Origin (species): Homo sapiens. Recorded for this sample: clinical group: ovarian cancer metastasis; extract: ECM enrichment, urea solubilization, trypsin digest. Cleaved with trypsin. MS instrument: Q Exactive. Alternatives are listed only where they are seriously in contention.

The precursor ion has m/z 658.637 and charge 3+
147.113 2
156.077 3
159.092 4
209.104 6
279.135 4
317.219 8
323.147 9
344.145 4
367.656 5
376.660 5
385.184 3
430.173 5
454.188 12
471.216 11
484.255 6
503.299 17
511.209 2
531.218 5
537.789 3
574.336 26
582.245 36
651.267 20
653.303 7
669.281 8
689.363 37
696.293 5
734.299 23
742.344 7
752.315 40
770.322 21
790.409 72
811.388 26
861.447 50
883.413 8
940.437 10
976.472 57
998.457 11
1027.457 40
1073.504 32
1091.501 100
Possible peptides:
1. AHNMQSTLDDATDAWGIK [almost certain, 99%]
PTMs: none
Elemental formula: C83H128N24O30S
Share of listed intensity explained: 73%
Backbone bonds with an ion: 15 of 17
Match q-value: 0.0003
Protein: Stomatin (STOM, P27105)
Cleavage: one end was not made by the enzyme
Stretches of unproven order: A1-H2, G16-I17
Assignments: y1 (147.113) | imm W (159.092) | b2 (209.104) | y3 (317.219) | b3 (323.147) | internal LDD (344.145) | b7-H2O++ (376.660) | internal DAWG (430.173) | b4 (454.188) | y4 (503.299) | internal HNMQ (511.209) | y5 (574.336) | b5 (582.245) | b6-H2O (651.267) | b6 (669.281) | y6 (689.363) | b7-H2O (752.315) | b7 (770.322) | y7 (790.409) | y8 (861.447) | b8 (883.413) | y9 (976.472) | y10 (1091.501)